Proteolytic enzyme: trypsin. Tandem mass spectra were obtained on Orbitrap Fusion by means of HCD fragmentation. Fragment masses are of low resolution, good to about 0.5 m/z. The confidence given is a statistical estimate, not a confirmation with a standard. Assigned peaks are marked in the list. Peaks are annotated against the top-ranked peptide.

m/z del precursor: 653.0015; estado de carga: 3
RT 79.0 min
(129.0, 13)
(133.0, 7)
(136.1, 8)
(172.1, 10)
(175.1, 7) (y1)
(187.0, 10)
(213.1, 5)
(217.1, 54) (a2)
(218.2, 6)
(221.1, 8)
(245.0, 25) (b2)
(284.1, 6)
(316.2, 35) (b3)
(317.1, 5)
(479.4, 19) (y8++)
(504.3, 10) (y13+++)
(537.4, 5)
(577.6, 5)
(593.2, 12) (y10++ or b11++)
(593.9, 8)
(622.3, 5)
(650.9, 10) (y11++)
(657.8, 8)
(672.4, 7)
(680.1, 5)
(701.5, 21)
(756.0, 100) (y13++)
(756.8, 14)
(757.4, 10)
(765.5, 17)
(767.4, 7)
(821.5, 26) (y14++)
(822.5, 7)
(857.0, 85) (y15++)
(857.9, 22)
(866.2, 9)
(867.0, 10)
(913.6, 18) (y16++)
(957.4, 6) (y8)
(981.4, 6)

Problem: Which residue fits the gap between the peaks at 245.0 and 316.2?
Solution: The peaks are 71.2 apart, matching alanine (A) with residue mass 71.0.

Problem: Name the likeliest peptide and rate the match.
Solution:
- MLAMPLDLDALSPEERR (confident)

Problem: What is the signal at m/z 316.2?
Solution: Ion: b3. m/z: 316.2. Corresponds to the first 3 residues (MLA), charge 1+.

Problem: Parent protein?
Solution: Large ribosomal subunit protein mL55 (Mrpl55, Q9CZ83), residues 73 to 89.

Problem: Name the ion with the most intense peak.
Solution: m/z 756.0, ion y13++, the last 13 residues (PLDLDALSPEERR), charge 2+.

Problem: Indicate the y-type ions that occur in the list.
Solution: y1, y8, y11, y13, y14, y15 and y16.